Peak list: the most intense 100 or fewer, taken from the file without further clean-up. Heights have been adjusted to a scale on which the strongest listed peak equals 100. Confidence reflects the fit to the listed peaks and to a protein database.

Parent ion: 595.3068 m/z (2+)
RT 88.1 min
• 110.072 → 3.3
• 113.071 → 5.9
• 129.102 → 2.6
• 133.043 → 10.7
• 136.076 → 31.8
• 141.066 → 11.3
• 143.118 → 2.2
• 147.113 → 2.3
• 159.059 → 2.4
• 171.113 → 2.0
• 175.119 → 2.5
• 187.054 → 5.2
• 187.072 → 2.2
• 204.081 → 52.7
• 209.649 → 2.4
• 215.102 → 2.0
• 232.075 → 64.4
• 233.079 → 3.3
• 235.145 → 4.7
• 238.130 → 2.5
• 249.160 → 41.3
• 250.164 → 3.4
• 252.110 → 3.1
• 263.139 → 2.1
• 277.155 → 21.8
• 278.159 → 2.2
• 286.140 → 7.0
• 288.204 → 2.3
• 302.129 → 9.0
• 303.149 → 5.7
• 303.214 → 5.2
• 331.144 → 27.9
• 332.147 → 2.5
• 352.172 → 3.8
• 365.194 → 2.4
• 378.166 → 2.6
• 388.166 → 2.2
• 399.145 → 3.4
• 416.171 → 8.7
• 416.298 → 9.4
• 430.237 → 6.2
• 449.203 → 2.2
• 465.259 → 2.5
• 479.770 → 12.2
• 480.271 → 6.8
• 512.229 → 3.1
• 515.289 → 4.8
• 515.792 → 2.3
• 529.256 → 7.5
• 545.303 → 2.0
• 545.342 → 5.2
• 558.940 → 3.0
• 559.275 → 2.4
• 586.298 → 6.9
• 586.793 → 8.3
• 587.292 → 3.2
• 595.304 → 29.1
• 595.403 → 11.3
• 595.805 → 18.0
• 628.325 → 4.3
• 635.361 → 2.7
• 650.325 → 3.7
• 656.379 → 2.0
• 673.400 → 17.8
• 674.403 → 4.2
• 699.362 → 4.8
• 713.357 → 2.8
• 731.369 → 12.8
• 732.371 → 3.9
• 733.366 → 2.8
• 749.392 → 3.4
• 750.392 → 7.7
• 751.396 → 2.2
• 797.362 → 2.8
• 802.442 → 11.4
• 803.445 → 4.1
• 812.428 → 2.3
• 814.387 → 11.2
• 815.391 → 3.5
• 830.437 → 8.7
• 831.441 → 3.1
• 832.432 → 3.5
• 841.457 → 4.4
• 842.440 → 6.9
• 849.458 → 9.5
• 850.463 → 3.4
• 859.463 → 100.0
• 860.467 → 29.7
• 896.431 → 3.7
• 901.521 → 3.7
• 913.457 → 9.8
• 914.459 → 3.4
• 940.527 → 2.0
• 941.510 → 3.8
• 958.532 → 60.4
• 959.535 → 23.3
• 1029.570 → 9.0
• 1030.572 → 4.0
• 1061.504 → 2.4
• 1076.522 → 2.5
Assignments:
129.10	y1-H2O
133.04	a1
143.12	int AV-CO
147.11	y1
171.11	int AV
187.07	int GE
204.08	a2
232.08	b2
233.08	b2 M+1
286.14	int VGE
303.15	a3
303.21	y2
331.14	b3
332.15	b3 M+1
388.17	b4
416.30	y3
430.24	y7 2+
479.77	y8 2+
480.27	y8 2+ M+1
515.29	y9 2+
515.79	y9 2+ M+1
545.34	y4
586.30	precursor-H2O 2+
586.79	precursor-NH3 2+
587.29	precursor-NH3 2+ M+1
595.30	precursor 2+
595.81	precursor 2+ M+1
656.38	y5-NH3
673.40	y5
674.40	y5 M+1
802.44	y6
803.45	y6 M+1
841.46	y7-H2O
842.44	y7-NH3
859.46	y7
860.47	y7 M+1
940.53	y8-H2O
941.51	y8-NH3
958.53	y8
959.54	y8 M+1
1029.57	y9
1030.57	y9 M+1
Best candidate: C(cam)AVGEQELRK (confident)
Elemental formula: C48H84N16O17S
Monoisotopic mass: 1188.5921 Da
Precursor error: +5.8 ppm
Source protein: Lactotransferrin (LTF, P02788)
Protein positions: 367-376
Measured neutral mass: 1188.599 Da

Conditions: Derived from Homo sapiens. Conditions of this sample: material: stimulated saliva; extract: LysC and trypsin digest; method: nano-LC C18 reversed phase, Q Exactive HF, top12 DDA HCD. Precursors were fragmented using HCD.